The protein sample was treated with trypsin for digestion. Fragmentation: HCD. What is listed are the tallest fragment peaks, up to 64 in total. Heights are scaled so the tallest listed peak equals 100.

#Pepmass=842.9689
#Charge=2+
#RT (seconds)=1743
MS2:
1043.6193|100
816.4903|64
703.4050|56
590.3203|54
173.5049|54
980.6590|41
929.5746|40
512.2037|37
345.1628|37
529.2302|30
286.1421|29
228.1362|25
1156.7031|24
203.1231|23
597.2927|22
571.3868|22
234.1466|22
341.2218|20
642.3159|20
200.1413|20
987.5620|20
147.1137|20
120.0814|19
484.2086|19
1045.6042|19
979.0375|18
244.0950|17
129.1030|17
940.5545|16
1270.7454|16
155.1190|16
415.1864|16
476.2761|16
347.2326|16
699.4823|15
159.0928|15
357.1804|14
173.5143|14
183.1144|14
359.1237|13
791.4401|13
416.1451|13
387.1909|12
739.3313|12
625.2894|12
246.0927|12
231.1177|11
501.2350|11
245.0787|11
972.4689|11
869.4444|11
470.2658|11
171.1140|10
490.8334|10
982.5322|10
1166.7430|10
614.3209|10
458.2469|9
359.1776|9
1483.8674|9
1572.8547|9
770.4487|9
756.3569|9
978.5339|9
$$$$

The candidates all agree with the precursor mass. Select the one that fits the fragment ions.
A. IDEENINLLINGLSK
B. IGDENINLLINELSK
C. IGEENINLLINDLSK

Option B.

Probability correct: 0.99
Assignments: 129.1030 is y1-H2O, 147.1137 is y1, 171.1140 is b2, 200.1413 is internal NI-CO, 228.1362 is internal NI, 234.1466 is y2, 244.0950 is internal EN, 245.0787 is internal DE, 286.1421 is b3, 341.2218 is internal INL, 347.2326 is y3, 357.1804 is internal ENI, 359.1237 is internal DEN, 387.1909 is a4, 415.1864 is b4, 416.1451 is internal GDEN, 470.2658 is internal LINE, 476.2761 is y4, 501.2350 is a5, 512.2037 is b5-NH3, 529.2302 is b5, 590.3203 is y5, 614.3209 is a6, 625.2894 is b6-NH3, 642.3159 is b6, 703.4050 is y6, 739.3313 is b7-NH3, 756.3569 is b7, 816.4903 is y7, 869.4444 is b8, 929.5746 is y8, 982.5322 is b9, 1043.6193 is y9, 1156.7031 is y10, 1270.7454 is y11